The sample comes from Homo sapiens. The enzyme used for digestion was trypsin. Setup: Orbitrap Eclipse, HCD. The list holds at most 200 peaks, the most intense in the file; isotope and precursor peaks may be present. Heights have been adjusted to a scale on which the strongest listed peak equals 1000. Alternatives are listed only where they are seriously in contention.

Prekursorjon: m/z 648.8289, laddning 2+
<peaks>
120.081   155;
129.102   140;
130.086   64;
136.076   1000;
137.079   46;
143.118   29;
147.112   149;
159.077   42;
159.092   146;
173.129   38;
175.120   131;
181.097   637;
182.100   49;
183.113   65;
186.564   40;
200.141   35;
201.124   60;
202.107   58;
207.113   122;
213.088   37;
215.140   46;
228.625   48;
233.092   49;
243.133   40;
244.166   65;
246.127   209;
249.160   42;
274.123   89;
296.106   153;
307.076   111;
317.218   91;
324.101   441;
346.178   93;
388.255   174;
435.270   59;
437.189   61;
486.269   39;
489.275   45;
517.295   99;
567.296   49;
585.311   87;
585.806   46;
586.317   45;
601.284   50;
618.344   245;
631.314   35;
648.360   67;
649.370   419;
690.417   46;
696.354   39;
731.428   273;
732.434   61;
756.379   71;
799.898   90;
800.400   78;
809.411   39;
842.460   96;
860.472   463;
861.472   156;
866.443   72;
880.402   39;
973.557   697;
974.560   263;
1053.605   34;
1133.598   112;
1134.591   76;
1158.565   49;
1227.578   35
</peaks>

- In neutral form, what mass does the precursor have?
  1295.643 Da, calculated as (m/z − 1.00728) × 2.

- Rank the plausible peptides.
  YC(+57.02)LELTEAGLK (confidence 0.99)

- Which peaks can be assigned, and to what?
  [(147.112, "y1"), (317.218, "y3"), (388.255, "y4"), (517.295, "y5"), (618.344, "y6"), (731.428, "y7"), (860.472, "y8"), (973.557, "y9"), (567.296, "y10^2"), (324.101, "b2"), (437.189, "b3"), (129.102, "y1-18"), (130.086, "y1-17"), (842.460, "y8-18"), (296.106, "a2"), (215.140, "LT internal"), (243.133, "LE internal"), (246.127, "C(+57.02)L-28 internal"), (274.123, "C(+57.02)L internal"), (136.076, "Imm-Y"), (137.079, "Imm-Y 13C"), (732.434, "y7 13C"), (861.472, "y8 13C"), (974.560, "y9 13C")]

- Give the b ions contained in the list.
  b2 and b3.